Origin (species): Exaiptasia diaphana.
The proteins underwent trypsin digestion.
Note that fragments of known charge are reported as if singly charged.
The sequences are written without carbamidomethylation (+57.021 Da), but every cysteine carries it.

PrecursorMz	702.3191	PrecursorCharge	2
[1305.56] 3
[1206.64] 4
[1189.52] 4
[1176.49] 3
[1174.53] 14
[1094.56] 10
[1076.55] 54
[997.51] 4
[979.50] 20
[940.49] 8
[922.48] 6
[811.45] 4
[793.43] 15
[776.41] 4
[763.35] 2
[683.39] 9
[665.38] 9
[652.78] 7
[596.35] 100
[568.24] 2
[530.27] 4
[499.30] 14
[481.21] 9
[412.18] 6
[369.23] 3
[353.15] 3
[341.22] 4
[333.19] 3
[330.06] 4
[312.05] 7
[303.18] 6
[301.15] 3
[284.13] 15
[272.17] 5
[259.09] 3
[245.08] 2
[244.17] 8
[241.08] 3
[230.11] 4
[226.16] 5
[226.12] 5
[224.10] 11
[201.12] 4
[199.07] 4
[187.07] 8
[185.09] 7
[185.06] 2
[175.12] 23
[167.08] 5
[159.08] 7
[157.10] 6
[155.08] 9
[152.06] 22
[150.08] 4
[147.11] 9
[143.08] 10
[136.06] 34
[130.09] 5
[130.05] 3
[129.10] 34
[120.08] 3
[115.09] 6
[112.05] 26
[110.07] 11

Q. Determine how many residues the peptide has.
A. Number of residues: 13.

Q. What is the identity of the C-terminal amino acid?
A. Arginine [R].

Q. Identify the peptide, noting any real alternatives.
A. AASPGEQS[Phospho]PPVQR
Posterior probability: 0.95
Competing matches: AAS[Phospho]PGEQSPPVQR (confidence 0.05)
Same sequence; the site is what is uncertain.

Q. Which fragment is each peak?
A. 115.09 -> a2+, 143.08 -> b2+, 155.08 -> PG internal, 157.10 -> SP-CO internal, 159.08 -> AS internal, 167.08 -> SP-H2O internal, 175.12 -> y1+, 185.09 -> SP internal, 187.07 -> GE internal, 230.11 -> b3+, 284.13 -> PGE internal, 303.18 -> y2+, 333.19 -> y6-H3PO4++, 412.18 -> PGEQ internal, 499.30 -> y4+, 596.35 -> y5+, 665.38 -> y6-H3PO4+, 763.35 -> y6+, 793.43 -> y7-H3PO4+, 922.48 -> y8-H3PO4+, 979.50 -> y9-H3PO4+, 1076.55 -> y10-H3PO4+, 1174.53 -> y10+

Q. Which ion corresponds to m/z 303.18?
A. Peak at m/z 303.18, assigned y2+: the last 2 residues (QR), charge 1+.

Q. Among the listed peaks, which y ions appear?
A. y1, y2, y4, y5, y6 and y10.

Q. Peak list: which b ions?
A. b2 and b3.

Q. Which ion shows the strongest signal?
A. m/z: 596.35 | Ion: y5+ | Description: the last 5 residues (PPVQR), charge 1+